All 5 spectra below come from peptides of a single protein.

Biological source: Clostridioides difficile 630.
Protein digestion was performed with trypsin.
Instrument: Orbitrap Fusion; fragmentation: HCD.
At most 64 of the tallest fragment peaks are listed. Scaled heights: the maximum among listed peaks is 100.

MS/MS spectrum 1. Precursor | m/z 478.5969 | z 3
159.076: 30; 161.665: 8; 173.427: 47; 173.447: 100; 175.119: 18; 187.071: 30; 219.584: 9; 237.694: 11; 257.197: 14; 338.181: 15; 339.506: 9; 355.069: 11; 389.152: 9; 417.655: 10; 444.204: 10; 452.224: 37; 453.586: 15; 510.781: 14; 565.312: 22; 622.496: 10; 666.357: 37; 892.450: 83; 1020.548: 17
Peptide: GEVKKPETINYR
Reliability: near certain, 99%
Other contenders: none in contention
Annotation:
175.119,y(1)+
338.181,y(2)+
452.224,y(3)+
565.312,y(4)+
666.357,y(5)+
892.450,y(7)+
1020.548,y(8)+
510.781,y(8)++
187.071,b(2)+
159.076,a(2)+
257.197,internal KK

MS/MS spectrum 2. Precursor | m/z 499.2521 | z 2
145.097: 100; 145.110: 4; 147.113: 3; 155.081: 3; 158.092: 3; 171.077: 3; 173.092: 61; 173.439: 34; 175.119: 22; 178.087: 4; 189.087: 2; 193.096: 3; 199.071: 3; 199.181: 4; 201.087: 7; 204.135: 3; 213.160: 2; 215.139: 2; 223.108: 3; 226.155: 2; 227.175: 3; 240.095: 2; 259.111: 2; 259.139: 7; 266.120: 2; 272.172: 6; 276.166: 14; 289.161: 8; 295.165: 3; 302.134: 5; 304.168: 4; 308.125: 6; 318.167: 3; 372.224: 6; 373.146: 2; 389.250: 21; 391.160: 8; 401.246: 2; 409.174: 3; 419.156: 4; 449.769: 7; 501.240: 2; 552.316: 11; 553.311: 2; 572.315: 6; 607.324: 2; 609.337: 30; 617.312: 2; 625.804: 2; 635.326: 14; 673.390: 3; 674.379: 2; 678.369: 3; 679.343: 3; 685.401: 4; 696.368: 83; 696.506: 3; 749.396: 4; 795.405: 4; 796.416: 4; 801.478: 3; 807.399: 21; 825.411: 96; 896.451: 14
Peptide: TAESGYLTR
Reliability: near certain, 99%
Other contenders: none in contention
Annotation:
175.119,y(1)+
276.166,y(2)+
389.250,y(3)+
552.316,y(4)+
609.337,y(5)+
696.368,y(6)+
825.411,y(7)+
896.451,y(8)+
173.092,b(2)+
302.134,b(3)+
158.092,y(1)-NH3+
259.139,y(2)-NH3+
372.224,y(3)-NH3+
679.343,y(6)-NH3+
807.399,y(7)-H2O+
155.081,b(2)-H2O+
145.097,a(2)+
201.087,internal AE
215.139,internal LT
308.125,internal SGY

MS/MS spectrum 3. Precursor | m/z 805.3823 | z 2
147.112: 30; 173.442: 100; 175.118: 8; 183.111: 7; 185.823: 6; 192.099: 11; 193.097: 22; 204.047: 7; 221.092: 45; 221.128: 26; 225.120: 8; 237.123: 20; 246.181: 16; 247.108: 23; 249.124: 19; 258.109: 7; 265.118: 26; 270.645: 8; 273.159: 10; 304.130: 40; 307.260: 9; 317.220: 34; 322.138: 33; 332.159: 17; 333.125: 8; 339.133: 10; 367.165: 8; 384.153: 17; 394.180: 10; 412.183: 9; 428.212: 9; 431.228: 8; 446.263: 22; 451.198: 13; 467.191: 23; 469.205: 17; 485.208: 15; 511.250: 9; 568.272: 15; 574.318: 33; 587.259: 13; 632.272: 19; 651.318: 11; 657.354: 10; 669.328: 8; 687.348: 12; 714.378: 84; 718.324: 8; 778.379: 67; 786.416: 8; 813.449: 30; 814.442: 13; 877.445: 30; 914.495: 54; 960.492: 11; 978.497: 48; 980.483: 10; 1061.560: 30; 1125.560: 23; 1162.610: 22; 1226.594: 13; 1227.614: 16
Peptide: YGYTFTVGM[Oxidation]GAEAVK
Reliability: near certain, 99%
Other contenders: none in contention
Annotation:
147.112,y(1)+
246.181,y(2)+
317.220,y(3)+
446.263,y(4)+
574.318,y(6)+
778.379,y(8)+
877.445,y(9)+
978.497,y(10)+
1125.560,y(11)+
1226.594,y(12)+
221.092,b(2)+
384.153,b(3)+
485.208,b(4)+
632.272,b(5)+
657.354,y(7)-CH4SO+
714.378,y(8)-CH4SO+
813.449,y(9)-CH4SO+
914.495,y(10)-CH4SO+
960.492,y(10)-H2O+
1061.560,y(11)-CH4SO+
1162.610,y(12)-CH4SO+
467.191,b(4)-H2O+
193.097,a(2)+
258.109,internal GAE
304.130,internal VGM[Oxidation]
322.138,internal GYT
333.125,internal GM[Oxidation]GA
412.183,internal YTF
469.205,internal GYTF

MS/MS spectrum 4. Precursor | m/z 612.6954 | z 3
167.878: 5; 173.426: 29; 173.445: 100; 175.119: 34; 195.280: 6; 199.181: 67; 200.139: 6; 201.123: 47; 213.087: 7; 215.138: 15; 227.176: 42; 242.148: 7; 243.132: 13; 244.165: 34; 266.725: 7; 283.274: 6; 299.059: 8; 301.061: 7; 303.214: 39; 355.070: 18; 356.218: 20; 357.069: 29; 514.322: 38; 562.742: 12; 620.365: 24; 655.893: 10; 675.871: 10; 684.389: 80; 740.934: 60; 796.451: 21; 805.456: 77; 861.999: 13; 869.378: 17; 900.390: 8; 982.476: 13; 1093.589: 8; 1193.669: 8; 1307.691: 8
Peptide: LLELGAPDIIVRNEKR
Reliability: near certain, 99%
Other contenders: none in contention
Annotation:
175.119,y(1)+
303.214,y(2)+
514.322,y(8)++
620.365,y(10)++
684.389,y(12)++
740.934,y(13)++
805.456,y(14)++
861.999,y(15)++
227.176,b(2)+
356.218,b(3)+
675.871,y(12)-NH3++
796.451,y(14)-H2O++
199.181,a(2)+
213.087,internal PD
215.138,internal LE-CO
242.148,internal LGA
243.132,internal LE

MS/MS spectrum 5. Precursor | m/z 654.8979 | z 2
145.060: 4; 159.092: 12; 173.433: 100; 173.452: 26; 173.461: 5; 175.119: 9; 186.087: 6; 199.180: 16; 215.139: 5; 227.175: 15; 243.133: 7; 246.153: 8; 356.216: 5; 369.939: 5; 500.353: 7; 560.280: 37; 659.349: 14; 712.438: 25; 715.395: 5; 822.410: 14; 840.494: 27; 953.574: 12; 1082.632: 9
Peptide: LLELGAPDIIVR
Reliability: near certain, 99%
Other contenders: none in contention
Annotation:
175.119,y(1)+
500.353,y(4)+
712.438,y(6)+
840.494,y(8)+
953.574,y(9)+
1082.632,y(10)+
227.175,b(2)+
356.216,b(3)+
199.180,a(2)+

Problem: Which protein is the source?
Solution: DNA-directed RNA polymerase subunit beta' (rpoC, Q18CF3).

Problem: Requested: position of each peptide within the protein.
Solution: GEVKKPETINYR (26-37), YGYTFTVGMGAEAVK (162-176), LLELGAPDIIVR (271-282), LLELGAPDIIVRNEKR (271-286), TAESGYLTR (766-774).

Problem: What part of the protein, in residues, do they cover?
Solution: covered=52; length=1161 residues; coverage=4%